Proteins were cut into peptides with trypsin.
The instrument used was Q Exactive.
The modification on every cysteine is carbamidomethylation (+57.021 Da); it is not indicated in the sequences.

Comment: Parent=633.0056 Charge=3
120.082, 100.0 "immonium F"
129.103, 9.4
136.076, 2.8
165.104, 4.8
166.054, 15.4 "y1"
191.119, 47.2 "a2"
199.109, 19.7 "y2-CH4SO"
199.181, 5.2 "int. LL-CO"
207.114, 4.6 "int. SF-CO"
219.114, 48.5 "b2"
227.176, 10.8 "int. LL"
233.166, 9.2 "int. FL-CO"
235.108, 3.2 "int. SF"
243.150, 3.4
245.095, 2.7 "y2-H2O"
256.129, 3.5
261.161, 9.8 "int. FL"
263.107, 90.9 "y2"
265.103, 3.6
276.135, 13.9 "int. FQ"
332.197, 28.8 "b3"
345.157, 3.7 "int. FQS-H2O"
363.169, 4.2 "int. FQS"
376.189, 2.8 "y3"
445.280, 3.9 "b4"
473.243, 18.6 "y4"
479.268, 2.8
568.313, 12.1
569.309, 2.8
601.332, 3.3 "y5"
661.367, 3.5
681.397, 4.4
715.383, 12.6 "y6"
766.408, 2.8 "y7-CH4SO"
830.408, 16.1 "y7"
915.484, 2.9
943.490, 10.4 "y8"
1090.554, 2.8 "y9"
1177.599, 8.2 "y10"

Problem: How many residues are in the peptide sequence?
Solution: Number of residues: 16.

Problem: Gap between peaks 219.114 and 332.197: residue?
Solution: Taking the difference yields 113.083, in agreement with leucine or isoleucine (L/I), residue mass 113.084.

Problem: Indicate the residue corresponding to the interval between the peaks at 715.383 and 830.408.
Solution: The peaks are 115.025 apart, matching aspartate (D) with residue mass 115.027.

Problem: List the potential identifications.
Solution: AFLLFQSFLDNKPLPM[+15.9949] - 99%

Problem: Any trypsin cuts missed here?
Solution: No site was missed.

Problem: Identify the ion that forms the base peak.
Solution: That peak, m/z 120.082, is immonium F: the immonium ion of phenylalanine.